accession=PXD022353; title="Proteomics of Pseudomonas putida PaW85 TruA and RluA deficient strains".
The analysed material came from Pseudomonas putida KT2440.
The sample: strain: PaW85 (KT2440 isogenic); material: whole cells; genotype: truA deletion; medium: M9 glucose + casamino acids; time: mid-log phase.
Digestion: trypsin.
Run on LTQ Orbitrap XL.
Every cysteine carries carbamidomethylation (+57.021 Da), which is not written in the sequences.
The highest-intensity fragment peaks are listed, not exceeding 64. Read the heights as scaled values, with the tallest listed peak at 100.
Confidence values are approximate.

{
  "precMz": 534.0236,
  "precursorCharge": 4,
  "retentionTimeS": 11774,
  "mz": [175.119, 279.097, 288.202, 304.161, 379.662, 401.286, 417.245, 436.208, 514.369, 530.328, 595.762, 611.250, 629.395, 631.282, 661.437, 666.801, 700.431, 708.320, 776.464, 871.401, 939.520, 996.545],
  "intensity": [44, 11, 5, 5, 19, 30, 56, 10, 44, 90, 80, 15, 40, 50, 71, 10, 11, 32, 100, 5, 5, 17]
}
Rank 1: DRDSHFIFGDAATAVLLER (0.45); alternatively DRDSHFIFGDAATAVLIER (0.45); alternatively DRDSHFIFGDAATAVIIER (0.05)
I/L variants: identical fragment masses.
Observed mass: 2132.065 Da
Fragment matches, assuming the first: 175.119 y1; 304.161 y2; 379.662 b6^2; 417.245 y3; 436.208 b7^2; 530.328 y4; 595.762 b10^2; 611.250 b5; 629.395 y5; 631.282 b11^2; 666.801 b12^2; 700.431 y6; 708.320 b13-H2O^2; 871.401 b7
Another precursor seems to contribute: AGYDFLLLR/2 at m/z 534.30, with 288.202 y2; 401.286 y3; 514.369 y4; 661.437 y5; 776.464 y6; 996.545 y8